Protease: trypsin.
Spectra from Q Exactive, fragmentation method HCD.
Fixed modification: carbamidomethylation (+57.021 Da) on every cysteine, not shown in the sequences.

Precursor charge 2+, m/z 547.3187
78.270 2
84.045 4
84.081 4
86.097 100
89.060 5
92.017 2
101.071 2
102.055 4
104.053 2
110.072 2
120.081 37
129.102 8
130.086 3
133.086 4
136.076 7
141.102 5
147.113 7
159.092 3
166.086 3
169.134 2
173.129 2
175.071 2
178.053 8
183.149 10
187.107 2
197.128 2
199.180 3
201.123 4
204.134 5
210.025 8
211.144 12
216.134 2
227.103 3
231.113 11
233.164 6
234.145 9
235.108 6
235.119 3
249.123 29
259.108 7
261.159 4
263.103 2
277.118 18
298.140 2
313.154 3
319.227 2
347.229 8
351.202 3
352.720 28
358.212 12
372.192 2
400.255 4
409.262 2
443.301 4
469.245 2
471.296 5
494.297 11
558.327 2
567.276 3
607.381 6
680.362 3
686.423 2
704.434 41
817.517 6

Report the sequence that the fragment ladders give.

The precursor at m/z 547.3187 with charge 2+ has a neutral mass of 1092.623 Da.

y ions read from the C-terminal end; the starting point is water plus a proton (19.018):
y1 147.113: +128.095 = K
y2 234.145: +87.032 = S
y3 347.229: +113.084 = L/I
y4 494.297: +147.068 = F
y5 607.381: +113.084 = L/I
y6 704.434: +97.053 = P
y7 817.517: +113.083 = L/I
From the final y ion to the whole peptide (MH+): 276.11 = possibly E + F

That gives {276.11}LPLFLSK; these steps do not settle the rest. Mass does not tell L from I, so L stands for either.

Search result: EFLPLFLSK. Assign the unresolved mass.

276.11 Da is EF, whose residues add up to 276.111.
Whole peptide: calculated 1092.622 Da, measured 1092.623.

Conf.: secure, 99%
Fragment annotation: immonium E-H2O at 84.045; immonium K-NH3 at 84.081; immonium L/I at 86.097; a1 at 102.055; immonium F at 120.081; y1-H2O at 129.102; y1-NH3 at 130.086; y1 at 147.113; internal LS-CO at 173.129; internal LP-CO at 183.149; internal LS at 201.123; internal LP at 211.144; y2-H2O at 216.134; internal FL-CO at 233.164; y2 at 234.145; a2 at 249.123; b2-H2O at 259.108; internal FL at 261.159; b2 at 277.118; y3 at 347.229; y6++ at 352.720; internal FLP at 358.212; b3-H2O at 372.192; y7-H2O++ at 400.255; y7++ at 409.262; b4-H2O at 469.245; internal FLPL at 471.296; y4 at 494.297; internal PLFLS at 558.327; y5 at 607.381; y6-H2O at 686.423; y6 at 704.434; y7 at 817.517